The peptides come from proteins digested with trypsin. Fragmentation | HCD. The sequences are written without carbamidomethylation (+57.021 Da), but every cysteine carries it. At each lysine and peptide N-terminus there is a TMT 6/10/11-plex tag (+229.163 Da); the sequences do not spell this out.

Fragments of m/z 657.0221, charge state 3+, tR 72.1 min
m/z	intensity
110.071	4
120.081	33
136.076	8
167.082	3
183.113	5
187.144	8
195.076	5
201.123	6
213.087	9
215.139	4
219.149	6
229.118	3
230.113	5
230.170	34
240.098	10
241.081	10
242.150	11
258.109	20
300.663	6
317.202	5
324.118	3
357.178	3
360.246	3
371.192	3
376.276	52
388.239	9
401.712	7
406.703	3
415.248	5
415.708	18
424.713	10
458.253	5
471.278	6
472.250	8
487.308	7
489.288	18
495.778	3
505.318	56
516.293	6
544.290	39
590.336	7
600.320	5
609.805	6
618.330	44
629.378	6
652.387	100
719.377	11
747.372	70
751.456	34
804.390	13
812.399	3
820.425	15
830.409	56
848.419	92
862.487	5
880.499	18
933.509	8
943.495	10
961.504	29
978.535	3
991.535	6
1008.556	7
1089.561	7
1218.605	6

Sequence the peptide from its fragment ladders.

From precursor m/z 657.0221 and charge 3+, the neutral mass comes to 1968.044 Da.

y fragments, read from the C-terminus, starting with one water and one proton (19.018):
y1 376.276: +357.258 = K(+229.16)
y2 505.318: +129.042 = E
y3 652.387: +147.069 = F
y4 751.456: +99.069 = V
y5 880.499: +129.043 = E
y6 1008.556: +128.057 = Q
Step from the final y ion to the whole peptide (MH+): 960.50 = a gap that this step does not resolve

b series (read from the N-terminus; start 1.007, a proton):
b1 317.202: +316.195 = S with the terminal +229.16
b2 388.239: +71.037 = A
b3 489.288: +101.049 = T
b4 618.330: +129.042 = E
b5 747.372: +129.042 = E
b6 848.419: +101.047 = T
b7 961.504: +113.085 = L/I
b8 1089.561: +128.057 = Q
b9 1218.605: +129.044 = E

The matched peptide is SATEETLQEVFEK, calculated mass 1968.046 Da. The ladders do not distinguish L from I.

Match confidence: confident
Matched peaks: y(3) (652.387), b(6) (848.419), b(5) (747.372), b(6)-H2O (830.409), y(2) (505.318), y(1) (376.276), b(4) (618.330), y(4) (751.456), intact tag (230.170), imm. F (120.081), b(7) (961.504), internal QE (258.109), b(3) (489.288), y(5) (880.499), a(6) (820.425), a(5) (719.377), internal LQ (242.150), b(7)-H2O (943.495), internal QE-H2O (240.098), b(2) (388.239), a(7) (933.509), internal TL-CO (187.144), b(8) (1089.561), y(6) (1008.556), y(2)-H2O (487.308), a(4) (590.336), internal EV-CO (201.123), b(9) (1218.605), y(6)-NH3 (991.535), b(3)-H2O (471.278), internal QE-CO (230.113), b(1) (317.202), y(5)-H2O (862.487), b(4)-H2O (600.320), internal TL (215.139), internal QEV (357.178), y(6)-H2O++ (495.778), a(2) (360.246), internal LQE (371.192), internal EV (229.118)